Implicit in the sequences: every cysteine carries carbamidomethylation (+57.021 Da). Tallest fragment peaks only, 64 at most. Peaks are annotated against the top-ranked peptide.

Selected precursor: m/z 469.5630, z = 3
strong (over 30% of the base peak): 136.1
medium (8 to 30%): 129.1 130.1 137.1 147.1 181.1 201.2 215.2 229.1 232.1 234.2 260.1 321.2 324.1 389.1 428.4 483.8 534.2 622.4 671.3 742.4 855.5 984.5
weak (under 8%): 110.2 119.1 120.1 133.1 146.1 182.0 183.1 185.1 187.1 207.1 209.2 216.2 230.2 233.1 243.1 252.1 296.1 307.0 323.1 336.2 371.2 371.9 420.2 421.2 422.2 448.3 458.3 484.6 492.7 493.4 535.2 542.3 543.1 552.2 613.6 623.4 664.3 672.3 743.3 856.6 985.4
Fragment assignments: 147.1 [y1 +K], 234.2 [y2 +S], 321.2 [y3 +S], 420.2 [y4 +V], 534.2 [y5 +N], 671.3 [y6 +H], 336.2 [y6++], 742.4 [y7 +A], 371.9 [y7++], 855.5 [y8 +I], 984.5 [y9 +E], 492.7 [y9++], 542.3 [y10++ +V], 622.4 [y11++ +C], 324.1 [b2 +YC], 552.2 [b4 +VE], 129.1 [y1-H2O], 483.8 [y9-H2O++], 296.1 [a2], 428.4 [y8++ or b7-H2O++], 110.2 [Imm-H], 136.1 [Imm-Y], 672.3 [y6 M+1], 743.3 [y7 M+1], 856.6 [y8 M+1], 985.4 [y9 M+1]
Sequence: YCVEIAHNVSSK
Assignment confidence: 99%
PTMs: only the fixed ones; Formula: C60H95N17O20S; Calculated monoisotopic mass: 1405.6660 Da; Mass error: +0.8 ppm; Stretches of unproven order: none

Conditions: Biological source: Plasmodium berghei anka. Conditions of this sample: strain: ANKA. The fragment scans are low resolution (about ±0.5 m/z).